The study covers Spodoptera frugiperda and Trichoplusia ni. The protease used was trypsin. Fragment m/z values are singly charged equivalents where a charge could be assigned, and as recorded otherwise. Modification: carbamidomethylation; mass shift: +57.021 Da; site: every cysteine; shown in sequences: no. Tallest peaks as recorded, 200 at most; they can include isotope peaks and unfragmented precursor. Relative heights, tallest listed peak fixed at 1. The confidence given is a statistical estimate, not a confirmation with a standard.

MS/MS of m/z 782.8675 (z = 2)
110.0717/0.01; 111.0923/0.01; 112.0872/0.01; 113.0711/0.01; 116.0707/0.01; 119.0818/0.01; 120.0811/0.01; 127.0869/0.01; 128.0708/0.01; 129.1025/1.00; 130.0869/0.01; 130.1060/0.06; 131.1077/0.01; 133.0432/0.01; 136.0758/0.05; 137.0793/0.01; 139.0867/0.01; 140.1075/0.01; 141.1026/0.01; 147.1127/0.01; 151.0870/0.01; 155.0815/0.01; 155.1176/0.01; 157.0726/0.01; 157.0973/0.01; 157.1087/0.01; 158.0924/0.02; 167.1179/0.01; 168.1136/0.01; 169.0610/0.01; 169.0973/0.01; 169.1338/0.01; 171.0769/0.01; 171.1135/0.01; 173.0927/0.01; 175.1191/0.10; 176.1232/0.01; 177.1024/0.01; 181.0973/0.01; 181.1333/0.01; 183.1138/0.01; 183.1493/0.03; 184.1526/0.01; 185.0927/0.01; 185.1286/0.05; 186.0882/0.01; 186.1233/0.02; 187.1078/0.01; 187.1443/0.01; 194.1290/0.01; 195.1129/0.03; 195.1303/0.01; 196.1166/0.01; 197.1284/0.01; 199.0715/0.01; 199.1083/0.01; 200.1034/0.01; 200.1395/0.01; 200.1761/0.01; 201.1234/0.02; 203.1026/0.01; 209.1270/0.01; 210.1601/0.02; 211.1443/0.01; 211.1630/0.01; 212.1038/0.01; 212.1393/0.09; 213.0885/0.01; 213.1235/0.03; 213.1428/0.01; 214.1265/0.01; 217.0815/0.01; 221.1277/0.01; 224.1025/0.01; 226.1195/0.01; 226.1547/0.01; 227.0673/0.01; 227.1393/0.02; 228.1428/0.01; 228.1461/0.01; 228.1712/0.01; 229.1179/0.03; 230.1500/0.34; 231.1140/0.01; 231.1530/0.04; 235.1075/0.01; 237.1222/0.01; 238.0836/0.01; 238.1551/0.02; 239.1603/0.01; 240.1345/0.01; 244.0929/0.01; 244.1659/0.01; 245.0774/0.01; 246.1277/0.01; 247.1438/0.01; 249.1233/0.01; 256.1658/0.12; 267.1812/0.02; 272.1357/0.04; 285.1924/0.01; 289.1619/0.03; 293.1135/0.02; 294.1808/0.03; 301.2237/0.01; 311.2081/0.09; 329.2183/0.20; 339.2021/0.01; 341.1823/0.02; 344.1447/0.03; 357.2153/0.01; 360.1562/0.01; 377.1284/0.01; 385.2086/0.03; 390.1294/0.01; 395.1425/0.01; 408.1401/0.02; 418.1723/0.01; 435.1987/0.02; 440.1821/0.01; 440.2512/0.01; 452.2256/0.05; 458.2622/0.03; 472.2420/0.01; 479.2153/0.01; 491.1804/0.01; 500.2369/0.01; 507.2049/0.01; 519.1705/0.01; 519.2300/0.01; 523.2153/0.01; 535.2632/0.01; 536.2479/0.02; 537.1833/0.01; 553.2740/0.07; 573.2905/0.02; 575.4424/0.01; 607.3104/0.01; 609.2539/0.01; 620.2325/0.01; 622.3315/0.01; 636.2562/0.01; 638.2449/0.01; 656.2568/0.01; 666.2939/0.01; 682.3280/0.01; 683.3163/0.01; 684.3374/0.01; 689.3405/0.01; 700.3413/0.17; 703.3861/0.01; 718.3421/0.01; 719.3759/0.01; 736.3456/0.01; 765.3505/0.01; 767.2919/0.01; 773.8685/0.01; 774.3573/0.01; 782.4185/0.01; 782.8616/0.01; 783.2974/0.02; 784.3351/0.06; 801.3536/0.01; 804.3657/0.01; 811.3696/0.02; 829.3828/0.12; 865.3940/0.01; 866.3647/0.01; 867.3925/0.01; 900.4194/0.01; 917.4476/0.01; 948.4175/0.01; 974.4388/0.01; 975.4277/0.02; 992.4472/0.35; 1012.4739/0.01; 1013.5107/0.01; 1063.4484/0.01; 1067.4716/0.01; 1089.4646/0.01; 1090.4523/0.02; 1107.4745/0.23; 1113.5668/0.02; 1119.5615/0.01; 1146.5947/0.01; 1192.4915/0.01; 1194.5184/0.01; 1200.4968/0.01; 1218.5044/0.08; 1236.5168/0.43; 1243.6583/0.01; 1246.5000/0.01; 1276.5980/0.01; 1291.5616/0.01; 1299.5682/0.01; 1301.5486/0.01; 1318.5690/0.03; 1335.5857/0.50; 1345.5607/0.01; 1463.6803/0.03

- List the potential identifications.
  #1 TKVEDYEFTYNR (high)

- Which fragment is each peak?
    1335.5857 y(10)
  1236.5168 y(9)
  992.4472 y(7)
  230.1500 b(2)
  1107.4745 y(8)
  329.2183 b(3)
  700.3413 y(5)
  829.3828 y(6)
  175.1191 y(1)
  311.2081 b(3)-H2O
  212.1393 b(2)-H2O
  1218.5044 y(9)-H2O
  553.2740 y(4)
  136.0758 imm(Y)
  452.2256 y(3)
  272.1357 y(2)-NH3
  231.1530 b(2) 13C
  1463.6803 y(11)
  1318.5690 y(10)-NH3
  458.2622 b(4)
  289.1619 y(2)
  344.1447 int(VED)
  229.1179 int(VE)
  213.1235 b(2)-NH3
  201.1234 int(VE-CO)
  573.2905 b(5)
  435.1987 y(3)-NH3
  536.2479 y(4)-NH3
  408.1401 int(EDY)
  811.3696 y(6)-H2O
  158.0924 y(1)-NH3
  293.1135 int(YE)
  1090.4523 y(8)-NH3
  975.4277 y(7)-NH3
  120.0811 imm(F)
  683.3163 y(5)-NH3
  301.2237 a(3)
  537.1833 int(EDYE)
  440.2512 b(4)-H2O
  736.3456 b(6)
  112.0872 imm(R-NH3)
  357.2153 int(KVE)
  245.0774 int(ED)
  228.1712 int(KV)
  213.1428 b(2)-H2O 13C
  339.2021 int(KVE-H2O)
  249.1233 int(FT)
  507.2049 int(VEDY)
  718.3421 b(6)-H2O
  472.2420 int(KVED)
  440.1821 int(YEF)
  390.1294 int(EDY-H2O)
  176.1232 y(1) 13C
  974.4388 y(7)-H2O
  774.3573 prec-NH3++
  773.8685 prec-H2O++
  1089.4646 y(8)-H2O
  157.1087 y(1)-H2O
  682.3280 y(5)-H2O
  231.1140 int(FT-H2O)
  200.1761 int(KV-CO)
  535.2632 y(4)-H2O
  214.1265 b(2)-NH3 13C
  865.3940 b(7)
  137.0793 imm(Y) 13C
  227.0673 int(ED-H2O)
  217.0815 int(ED-CO)
  221.1277 int(FT-CO)

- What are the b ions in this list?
  b2, b3, b4, b5, b6 and b7.

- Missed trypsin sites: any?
  Missed sites: 1, after K2.

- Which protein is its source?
  N-like protein (A0A2L1K0W3, Spodoptera frugiperda), residues 88 to 99 (not unique: other genes encoding it, 2).